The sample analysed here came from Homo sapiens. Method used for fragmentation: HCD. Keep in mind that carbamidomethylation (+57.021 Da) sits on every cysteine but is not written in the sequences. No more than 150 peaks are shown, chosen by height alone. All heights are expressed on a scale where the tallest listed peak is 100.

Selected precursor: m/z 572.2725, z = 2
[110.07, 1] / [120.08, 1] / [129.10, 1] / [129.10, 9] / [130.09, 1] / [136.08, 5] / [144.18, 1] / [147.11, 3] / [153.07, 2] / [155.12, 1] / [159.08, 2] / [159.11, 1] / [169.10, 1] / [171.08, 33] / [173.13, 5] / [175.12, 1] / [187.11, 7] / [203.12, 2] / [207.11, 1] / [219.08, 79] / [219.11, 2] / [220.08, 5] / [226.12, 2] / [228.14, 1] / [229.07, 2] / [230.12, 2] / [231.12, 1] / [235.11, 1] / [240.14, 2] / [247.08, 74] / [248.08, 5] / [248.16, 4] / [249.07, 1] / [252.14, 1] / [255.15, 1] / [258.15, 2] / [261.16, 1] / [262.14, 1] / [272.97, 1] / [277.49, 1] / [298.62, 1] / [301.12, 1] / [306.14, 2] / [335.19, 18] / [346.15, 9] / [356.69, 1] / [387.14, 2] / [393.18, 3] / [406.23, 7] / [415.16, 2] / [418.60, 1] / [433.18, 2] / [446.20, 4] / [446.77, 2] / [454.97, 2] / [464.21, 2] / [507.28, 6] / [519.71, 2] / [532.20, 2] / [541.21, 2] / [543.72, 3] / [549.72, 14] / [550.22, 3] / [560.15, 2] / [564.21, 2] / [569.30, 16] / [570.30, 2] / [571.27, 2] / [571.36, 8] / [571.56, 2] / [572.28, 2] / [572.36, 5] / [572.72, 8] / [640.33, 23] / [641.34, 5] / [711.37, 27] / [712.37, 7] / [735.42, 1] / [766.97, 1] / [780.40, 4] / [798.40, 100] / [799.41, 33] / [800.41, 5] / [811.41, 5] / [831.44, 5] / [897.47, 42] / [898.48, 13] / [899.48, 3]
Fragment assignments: 147.11: y1+; 248.16: y2+; 335.19: y3+; 406.23: y4+; 569.30: y5+; 640.33: y6+; 711.37: y7+; 798.40: y8+; 897.47: y9+; 247.08: b2+; 346.15: b3+; 433.18: b4+; 129.10: y1-H2O+; 130.09: y1-NH3+; 780.40: y8-H2O+; 229.07: b2-H2O+; 415.16: b4-H2O+; 219.08: a2+; 572.28: parent++; 159.08: internal SA; 159.11: internal VS-CO; 169.10: internal VS-H2O; 187.11: internal VS; 203.12: internal MV-CO; 207.11: internal AY-CO; 230.12: internal SAA; 231.12: internal MV; 235.11: internal AY; 240.14: internal VSA-H2O; 258.15: internal VSA; 306.14: internal AAY; 393.18: internal SAAY; 136.08: imm Y; 220.08: a2+ isotope; 248.08: b2+ isotope; 570.30: y5+ isotope; 641.34: y6+ isotope; 712.37: y7+ isotope; 799.41: y8+ isotope; 800.41: y8+ 2nd isotope; 898.48: y9+ isotope; 899.48: y9+ 2nd isotope
Proposed sequence: DMVSAAYASTK
Match confidence: 99%
PTMs: none
Molecular formula: C48H78N12O18S
Theoretical neutral mass: 1142.5278 Da
Explained intensity: 78%
Backbone bonds with an ion: 9 of 10